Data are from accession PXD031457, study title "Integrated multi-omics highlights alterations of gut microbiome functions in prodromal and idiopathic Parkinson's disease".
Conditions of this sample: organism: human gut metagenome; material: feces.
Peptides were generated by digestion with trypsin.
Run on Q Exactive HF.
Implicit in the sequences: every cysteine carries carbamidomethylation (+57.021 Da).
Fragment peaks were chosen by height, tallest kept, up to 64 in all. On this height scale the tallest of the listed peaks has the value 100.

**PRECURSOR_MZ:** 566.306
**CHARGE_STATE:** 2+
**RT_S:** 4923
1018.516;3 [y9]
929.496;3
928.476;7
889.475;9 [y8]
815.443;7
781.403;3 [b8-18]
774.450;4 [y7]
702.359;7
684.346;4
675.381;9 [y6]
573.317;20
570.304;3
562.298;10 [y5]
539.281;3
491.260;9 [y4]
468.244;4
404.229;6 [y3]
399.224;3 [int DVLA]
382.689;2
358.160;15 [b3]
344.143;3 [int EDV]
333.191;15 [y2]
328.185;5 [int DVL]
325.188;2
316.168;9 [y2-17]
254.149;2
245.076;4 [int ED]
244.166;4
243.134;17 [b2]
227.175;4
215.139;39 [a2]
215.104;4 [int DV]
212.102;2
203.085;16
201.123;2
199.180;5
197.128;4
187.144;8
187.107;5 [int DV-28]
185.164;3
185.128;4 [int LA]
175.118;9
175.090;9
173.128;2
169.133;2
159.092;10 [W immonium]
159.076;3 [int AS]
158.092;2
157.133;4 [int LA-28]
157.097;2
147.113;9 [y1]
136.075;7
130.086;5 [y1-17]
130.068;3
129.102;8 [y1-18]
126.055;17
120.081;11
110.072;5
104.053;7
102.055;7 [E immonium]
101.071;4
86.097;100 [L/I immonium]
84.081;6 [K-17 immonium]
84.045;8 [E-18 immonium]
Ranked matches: {"LEDVLASAWK": 0.99}
Modified residues: none; Formula: C52H82N12O16; Monoisotopic mass: 1130.5972 Da; Bonds covered: 9 of 9; Precursor neutral mass: 1130.597 Da